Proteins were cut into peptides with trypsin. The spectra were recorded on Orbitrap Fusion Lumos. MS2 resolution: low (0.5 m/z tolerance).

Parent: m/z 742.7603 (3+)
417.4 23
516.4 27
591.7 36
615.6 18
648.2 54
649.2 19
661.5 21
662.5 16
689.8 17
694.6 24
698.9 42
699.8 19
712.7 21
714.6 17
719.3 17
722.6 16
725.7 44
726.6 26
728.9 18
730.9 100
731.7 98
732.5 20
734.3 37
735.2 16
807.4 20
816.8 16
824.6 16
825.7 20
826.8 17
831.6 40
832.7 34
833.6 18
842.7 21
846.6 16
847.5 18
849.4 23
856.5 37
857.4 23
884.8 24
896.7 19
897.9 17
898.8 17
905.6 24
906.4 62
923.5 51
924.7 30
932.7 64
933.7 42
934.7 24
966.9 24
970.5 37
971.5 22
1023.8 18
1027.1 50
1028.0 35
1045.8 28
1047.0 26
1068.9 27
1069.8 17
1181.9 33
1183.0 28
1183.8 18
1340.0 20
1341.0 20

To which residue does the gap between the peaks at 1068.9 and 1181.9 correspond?
They sit 113.0 apart, and that matches leucine or isoleucine (L/I) (residue mass 113.1).

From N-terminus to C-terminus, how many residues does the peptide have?
The peptide has 20 residues.

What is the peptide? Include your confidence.
KIDIIAEDLGIITTDVVELR (99%)

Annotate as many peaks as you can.
417.4	y3
516.4	y4
591.7	b11^2+
615.6	y5
648.2	b12^2+
689.8	b13-H2O^2+
698.9	b13^2+
722.6	y13^2+
730.9	y6
831.6	y7
898.8	b8
932.7	y8
933.7	y8 M+1
1045.8	y9
1068.9	b10
1069.8	b10 M+1
1181.9	b11
1183.0	b11 M+1